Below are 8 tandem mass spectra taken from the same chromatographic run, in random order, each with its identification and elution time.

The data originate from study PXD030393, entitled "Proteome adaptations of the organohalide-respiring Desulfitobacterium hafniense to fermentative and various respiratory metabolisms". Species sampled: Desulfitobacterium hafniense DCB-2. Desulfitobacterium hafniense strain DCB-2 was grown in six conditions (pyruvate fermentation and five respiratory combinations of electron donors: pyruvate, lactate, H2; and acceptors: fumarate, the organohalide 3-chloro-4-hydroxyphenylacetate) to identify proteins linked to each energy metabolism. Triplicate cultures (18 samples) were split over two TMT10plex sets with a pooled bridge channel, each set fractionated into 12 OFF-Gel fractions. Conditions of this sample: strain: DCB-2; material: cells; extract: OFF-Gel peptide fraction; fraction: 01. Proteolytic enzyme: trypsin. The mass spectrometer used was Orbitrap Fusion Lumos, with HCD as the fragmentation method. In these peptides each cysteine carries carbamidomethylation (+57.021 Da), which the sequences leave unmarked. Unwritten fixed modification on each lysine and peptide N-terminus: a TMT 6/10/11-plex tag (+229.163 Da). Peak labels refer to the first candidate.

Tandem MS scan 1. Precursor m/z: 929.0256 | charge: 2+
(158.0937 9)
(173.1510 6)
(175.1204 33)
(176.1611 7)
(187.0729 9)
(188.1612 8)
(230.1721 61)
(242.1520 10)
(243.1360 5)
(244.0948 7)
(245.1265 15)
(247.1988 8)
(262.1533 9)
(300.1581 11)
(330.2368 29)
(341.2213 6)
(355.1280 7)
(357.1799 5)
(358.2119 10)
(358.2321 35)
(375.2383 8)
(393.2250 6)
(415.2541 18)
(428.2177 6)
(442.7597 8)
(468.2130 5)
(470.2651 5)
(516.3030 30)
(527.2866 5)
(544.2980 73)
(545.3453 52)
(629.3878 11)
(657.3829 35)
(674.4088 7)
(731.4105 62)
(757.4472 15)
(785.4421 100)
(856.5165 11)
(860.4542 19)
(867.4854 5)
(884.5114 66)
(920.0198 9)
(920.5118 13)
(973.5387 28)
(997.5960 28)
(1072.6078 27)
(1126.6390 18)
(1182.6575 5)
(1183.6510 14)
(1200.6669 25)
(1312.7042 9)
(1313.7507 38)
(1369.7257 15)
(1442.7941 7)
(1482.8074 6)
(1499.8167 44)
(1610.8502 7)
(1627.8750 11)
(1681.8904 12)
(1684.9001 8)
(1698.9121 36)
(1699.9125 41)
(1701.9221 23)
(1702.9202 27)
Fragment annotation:
mz,ion
175.12,y1+
262.15,y2+
375.24,y3+
545.35,y5+
731.41,y7+
860.45,y8+
973.54,y9+
1072.61,y10+
1200.67,y11+
1313.75,y12+
1442.79,y13+
1499.82,y14+
358.23,b1+
415.25,b2+
544.30,b3+
657.38,b4+
785.44,b5+
884.51,b6+
997.60,b7+
1126.64,b8+
1183.65,b9+
1312.70,b10+
1369.73,b11+
1482.81,b12+
158.09,y1-NH3+
245.13,y2-NH3+
358.21,y3-NH3+
1182.66,y11-H2O+
867.49,b6-NH3+
330.24,a1+
516.30,a3+
629.39,a4+
757.45,a5+
856.52,a6+
920.02,prec-H2O++
920.51,prec-NH3++
187.07,internal GE
242.15,internal LQ
243.14,internal EL
244.09,internal GEG
300.16,internal GEL
341.22,internal LQV
357.18,internal GEGL
428.22,internal GELQ
470.27,internal ELQV
230.17,whole tag
Proposed peptides:
1) QGELQVIEGEGLLSR - 99%
Eluted at 96.7 min

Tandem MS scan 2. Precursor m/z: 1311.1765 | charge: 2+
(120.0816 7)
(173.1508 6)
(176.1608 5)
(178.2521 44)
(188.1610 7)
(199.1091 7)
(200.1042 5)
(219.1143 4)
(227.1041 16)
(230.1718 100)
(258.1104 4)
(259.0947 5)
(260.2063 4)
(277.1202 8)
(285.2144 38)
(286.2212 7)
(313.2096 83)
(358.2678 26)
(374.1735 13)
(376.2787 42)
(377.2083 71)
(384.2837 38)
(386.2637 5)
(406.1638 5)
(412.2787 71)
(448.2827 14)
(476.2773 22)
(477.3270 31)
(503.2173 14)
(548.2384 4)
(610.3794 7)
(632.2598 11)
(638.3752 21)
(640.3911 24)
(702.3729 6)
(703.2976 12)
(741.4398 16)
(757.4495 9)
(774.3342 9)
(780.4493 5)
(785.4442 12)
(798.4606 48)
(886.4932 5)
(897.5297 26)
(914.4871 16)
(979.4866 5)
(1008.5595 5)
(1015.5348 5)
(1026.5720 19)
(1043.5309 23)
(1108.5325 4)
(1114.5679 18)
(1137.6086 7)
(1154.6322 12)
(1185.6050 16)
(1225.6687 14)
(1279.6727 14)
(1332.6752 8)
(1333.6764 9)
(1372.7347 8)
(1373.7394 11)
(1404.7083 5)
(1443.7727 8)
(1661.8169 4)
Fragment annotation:
mz,ion
376.28,y1+
477.33,y2+
640.39,y3+
741.44,y4+
798.46,y5+
897.53,y6+
1026.57,y7+
1154.63,y8+
1225.67,y9+
1372.73,y10+
1443.77,y11+
377.21,b1+
476.28,b2+
702.37,b4+
358.27,y1-H2O+
780.45,y5-H2O+
1008.56,y7-H2O+
1137.61,y8-NH3+
1114.57,y18-NH3++
412.28,b2-CH4SO+
638.38,b4-CH4SO+
785.44,b5-CH4SO+
914.49,b6-CH4SO+
1043.53,b7-CH4SO+
1185.61,b9-CH4SO+
1332.68,b10-CH4SO+
448.28,a2+
374.17,internal PEF
406.16,internal EFE
503.22,internal PEFE
632.26,internal PEFEE
703.30,internal PEFEEA
120.08,imm F
230.17,whole tag
1333.68,b10-CH4SO+ iso1
1373.74,y10+ iso1
Proposed peptides:
1) M[Oxidation]VPEFEEAAFAQEVGTYTK - 99%
Eluted at 106.4 min

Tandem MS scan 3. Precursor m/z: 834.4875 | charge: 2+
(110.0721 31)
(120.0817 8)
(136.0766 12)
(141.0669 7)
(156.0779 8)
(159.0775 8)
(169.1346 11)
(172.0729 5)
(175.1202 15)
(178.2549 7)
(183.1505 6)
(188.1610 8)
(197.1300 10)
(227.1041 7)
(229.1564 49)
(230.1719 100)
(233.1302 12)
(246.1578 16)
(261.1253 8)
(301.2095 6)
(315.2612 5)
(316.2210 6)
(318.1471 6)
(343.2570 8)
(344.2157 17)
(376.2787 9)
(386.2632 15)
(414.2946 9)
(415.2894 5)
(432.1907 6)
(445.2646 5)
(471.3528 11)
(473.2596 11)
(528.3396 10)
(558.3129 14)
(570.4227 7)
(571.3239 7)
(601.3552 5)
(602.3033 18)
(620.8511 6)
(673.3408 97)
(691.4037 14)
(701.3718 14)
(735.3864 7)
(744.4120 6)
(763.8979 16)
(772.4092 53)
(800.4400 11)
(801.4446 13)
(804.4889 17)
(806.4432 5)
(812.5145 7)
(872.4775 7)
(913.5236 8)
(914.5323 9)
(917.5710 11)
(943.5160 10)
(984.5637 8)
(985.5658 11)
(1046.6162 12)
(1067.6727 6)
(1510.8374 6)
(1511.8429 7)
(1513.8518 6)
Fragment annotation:
mz,ion
175.12,y1+
246.16,y2+
571.32,y5+
344.22,b1+
473.26,b2+
602.30,b3+
701.37,b4+
800.44,b5+
913.52,b6+
984.56,b7+
316.22,a1+
445.26,a2+
230.17,whole tag
914.53,b6+ iso1
Proposed peptides:
1) NEEVVLALPVEAR - 99%
Eluted at 97.7 min

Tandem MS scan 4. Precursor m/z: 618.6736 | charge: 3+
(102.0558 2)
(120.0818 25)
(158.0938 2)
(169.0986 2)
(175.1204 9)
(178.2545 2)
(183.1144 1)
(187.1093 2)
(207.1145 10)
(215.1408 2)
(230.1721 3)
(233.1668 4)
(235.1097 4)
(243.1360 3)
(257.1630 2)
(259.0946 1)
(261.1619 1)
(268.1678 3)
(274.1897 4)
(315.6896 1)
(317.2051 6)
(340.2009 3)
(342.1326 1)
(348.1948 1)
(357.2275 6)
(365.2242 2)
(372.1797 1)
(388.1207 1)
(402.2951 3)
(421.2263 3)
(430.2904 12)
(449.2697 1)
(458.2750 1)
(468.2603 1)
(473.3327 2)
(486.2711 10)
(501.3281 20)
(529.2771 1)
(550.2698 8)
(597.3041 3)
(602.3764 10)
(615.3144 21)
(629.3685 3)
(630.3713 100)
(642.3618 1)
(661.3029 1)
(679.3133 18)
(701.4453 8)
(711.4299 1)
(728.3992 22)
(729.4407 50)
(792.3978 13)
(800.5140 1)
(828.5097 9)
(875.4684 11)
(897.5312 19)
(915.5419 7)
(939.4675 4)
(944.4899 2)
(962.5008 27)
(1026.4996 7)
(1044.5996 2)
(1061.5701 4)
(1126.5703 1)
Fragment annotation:
mz,ion
175.12,y1+
274.19,y2+
421.23,y3+
550.27,y4+
679.31,y5+
792.40,y6+
939.47,y7+
1026.50,y8+
317.21,b1+
430.29,b2+
501.33,b3+
630.37,b4+
729.44,b5+
828.51,b6+
915.54,b7+
158.09,y1-NH3+
257.16,y2-NH3+
357.23,y3-CH4SO+
486.27,y4-CH4SO+
615.31,y5-CH4SO+
661.30,y5-H2O+
728.40,y6-CH4SO+
875.47,y7-CH4SO+
962.50,y8-CH4SO+
1061.57,y9-CH4SO+
711.43,b5-H2O+
897.53,b7-H2O+
1044.60,b8-H2O+
402.30,a2+
473.33,a3+
602.38,a4+
701.45,a5+
800.51,a6+
169.10,internal VS-H2O
187.11,internal VS
207.11,internal SF-CO
215.14,internal LE-CO
233.17,internal FL-CO
235.11,internal SF
243.14,internal LE
259.09,internal EE
261.16,internal FL
348.19,internal SFL
372.18,internal LEE
102.06,imm E
120.08,imm F
230.17,whole tag
Proposed peptides:
1) SIAEVVSFLEEM[Oxidation]VR - 99%
Eluted at 127.4 min

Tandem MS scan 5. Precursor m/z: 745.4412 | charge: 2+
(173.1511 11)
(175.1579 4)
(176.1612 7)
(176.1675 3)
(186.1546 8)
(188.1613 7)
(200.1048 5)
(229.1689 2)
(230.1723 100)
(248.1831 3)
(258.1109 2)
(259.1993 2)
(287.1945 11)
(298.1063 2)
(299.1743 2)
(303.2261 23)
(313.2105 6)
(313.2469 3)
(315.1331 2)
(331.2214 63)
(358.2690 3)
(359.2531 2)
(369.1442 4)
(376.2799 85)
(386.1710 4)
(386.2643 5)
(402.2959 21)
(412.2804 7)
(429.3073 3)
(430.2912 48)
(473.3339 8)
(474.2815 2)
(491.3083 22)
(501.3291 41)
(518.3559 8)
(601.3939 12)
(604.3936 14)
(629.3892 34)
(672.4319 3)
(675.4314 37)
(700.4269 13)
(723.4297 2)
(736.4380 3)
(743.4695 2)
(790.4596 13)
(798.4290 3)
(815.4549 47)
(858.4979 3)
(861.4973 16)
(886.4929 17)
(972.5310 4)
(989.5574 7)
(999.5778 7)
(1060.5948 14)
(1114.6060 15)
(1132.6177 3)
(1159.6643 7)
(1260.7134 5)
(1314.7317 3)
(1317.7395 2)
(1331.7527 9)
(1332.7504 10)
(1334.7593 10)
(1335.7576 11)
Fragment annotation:
mz,ion
376.28,y1+
491.31,y2+
604.39,y3+
675.43,y4+
790.46,y5+
861.50,y6+
989.56,y7+
1060.59,y8+
1159.66,y9+
331.22,b1+
430.29,b2+
501.33,b3+
629.39,b4+
700.43,b5+
815.45,b6+
886.49,b7+
999.58,b8+
1114.61,b9+
358.27,y1-H2O+
359.25,y1-NH3+
474.28,y2-NH3+
972.53,y7-NH3+
412.28,b2-H2O+
798.43,b6-NH3+
303.23,a1+
402.30,a2+
473.33,a3+
601.39,a4+
672.43,a5+
858.50,a7+
736.44,prec-H2O++
200.10,internal AQ
258.11,internal ADA
299.17,internal VAQ
315.13,internal QAD
386.17,internal AQAD
230.17,whole tag
Proposed peptides:
1) TVAQADALDK - 99%
Eluted at 71.7 min

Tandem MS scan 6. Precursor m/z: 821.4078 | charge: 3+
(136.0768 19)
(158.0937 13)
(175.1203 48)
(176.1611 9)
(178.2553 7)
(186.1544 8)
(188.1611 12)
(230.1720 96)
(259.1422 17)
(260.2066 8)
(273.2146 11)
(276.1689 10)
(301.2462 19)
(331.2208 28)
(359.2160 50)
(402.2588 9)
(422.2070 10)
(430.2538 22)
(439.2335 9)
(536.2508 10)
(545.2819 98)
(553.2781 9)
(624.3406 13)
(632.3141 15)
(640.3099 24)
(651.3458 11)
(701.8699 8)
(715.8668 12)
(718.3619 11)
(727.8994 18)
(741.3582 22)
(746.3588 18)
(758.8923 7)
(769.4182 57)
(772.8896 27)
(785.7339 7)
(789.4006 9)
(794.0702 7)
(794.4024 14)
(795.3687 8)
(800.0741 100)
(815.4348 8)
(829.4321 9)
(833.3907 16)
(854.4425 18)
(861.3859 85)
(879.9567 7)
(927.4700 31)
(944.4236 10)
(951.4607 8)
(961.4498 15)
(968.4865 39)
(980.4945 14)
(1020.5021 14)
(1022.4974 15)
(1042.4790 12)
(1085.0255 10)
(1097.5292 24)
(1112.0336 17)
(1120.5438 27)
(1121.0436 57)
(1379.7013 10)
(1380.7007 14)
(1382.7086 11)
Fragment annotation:
mz,ion
175.12,y1+
276.17,y2+
439.23,y3+
553.28,y4+
640.31,y5+
741.36,y6+
854.44,y7+
968.49,y8+
1097.53,y9+
727.90,y10++
359.22,b1+
430.25,b2+
545.28,b3+
632.31,b4+
746.36,b5+
861.39,b6+
158.09,y1-NH3+
259.14,y2-NH3+
422.21,y3-NH3+
536.25,y4-NH3+
951.46,y8-NH3+
944.42,b7-CH4SO+
1085.03,b15-H2O++
331.22,a1+
402.26,a2+
718.36,a5+
833.39,a6+
800.07,prec-CH4SO+++
136.08,imm Y
230.17,whole tag
Proposed peptides:
1) EADSNDM[Oxidation]KENLTSNYTR - 99%
Eluted at 62.0 min

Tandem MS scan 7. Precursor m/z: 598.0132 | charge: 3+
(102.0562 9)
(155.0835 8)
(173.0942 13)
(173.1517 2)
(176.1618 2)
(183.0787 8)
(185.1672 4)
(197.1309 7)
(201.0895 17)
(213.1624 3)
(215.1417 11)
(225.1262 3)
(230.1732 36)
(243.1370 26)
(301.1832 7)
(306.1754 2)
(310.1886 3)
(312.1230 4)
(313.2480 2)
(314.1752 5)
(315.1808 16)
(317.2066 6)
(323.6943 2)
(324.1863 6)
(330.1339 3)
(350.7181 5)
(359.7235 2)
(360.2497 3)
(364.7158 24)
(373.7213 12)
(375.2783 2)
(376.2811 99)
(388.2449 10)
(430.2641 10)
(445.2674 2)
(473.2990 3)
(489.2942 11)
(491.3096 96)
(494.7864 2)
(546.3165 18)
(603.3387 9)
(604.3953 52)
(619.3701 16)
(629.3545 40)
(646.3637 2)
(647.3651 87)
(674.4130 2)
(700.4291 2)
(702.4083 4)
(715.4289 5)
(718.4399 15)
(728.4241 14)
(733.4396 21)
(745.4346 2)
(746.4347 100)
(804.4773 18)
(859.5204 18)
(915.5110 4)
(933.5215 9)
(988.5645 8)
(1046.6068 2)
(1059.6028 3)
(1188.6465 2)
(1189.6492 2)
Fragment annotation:
mz,ion
376.28,y1+
491.31,y2+
604.40,y3+
733.44,y4+
804.48,y5+
933.52,y6+
1046.61,y7+
317.21,b1+
388.24,b2+
489.29,b3+
546.32,b4+
647.37,b5+
746.43,b6+
859.52,b7+
988.56,b8+
1059.60,b9+
1188.65,b10+
473.30,y2-H2O+
715.43,y4-H2O+
915.51,y6-H2O+
629.35,b5-H2O+
728.42,b6-H2O+
360.25,a2+
619.37,a5+
718.44,a6+
155.08,internal AT-H2O
173.09,internal AT
183.08,internal EA-H2O
185.17,internal VI-CO
201.09,internal EA
213.16,internal VI
215.14,internal IE-CO
225.13,internal IE-H2O
243.14,internal IE
312.12,internal EAE-H2O
314.18,internal IEA
330.13,internal EAE
102.06,imm E
230.17,whole tag
1189.65,b10+ iso1
Proposed peptides:
1) SATGTVIEAELDK - 99%
Eluted at 87.9 min

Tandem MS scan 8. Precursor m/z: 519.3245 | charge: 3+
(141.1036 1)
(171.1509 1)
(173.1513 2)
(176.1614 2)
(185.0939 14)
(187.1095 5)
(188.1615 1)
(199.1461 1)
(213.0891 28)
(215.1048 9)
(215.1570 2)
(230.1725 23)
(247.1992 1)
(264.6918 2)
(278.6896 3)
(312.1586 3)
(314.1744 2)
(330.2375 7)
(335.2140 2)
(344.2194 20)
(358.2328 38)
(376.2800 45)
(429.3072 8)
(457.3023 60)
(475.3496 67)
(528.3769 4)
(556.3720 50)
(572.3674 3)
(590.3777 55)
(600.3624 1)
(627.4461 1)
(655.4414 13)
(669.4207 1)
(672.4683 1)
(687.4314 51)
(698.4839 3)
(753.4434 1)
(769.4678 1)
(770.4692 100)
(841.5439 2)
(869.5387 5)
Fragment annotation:
mz,ion
376.28,y1+
475.35,y2+
590.38,y3+
687.43,y4+
344.22,y4++
358.23,b1+
457.30,b2+
556.37,b3+
655.44,b4+
770.47,b5+
869.54,b6+
572.37,y3-H2O+
669.42,y4-H2O+
335.21,y4-H2O++
769.47,y5-NH3+
753.44,b5-NH3+
330.24,a1+
429.31,a2+
528.38,a3+
627.45,a4+
841.54,a6+
171.15,internal VV-CO
185.09,internal PD-CO
187.11,internal VD-CO
199.15,internal VV
213.09,internal PD
215.10,internal VD
312.16,internal DVP
314.17,internal VVD
230.17,whole tag
Proposed peptides:
1) QVVVDVPDVK - 99%
Eluted at 88.7 min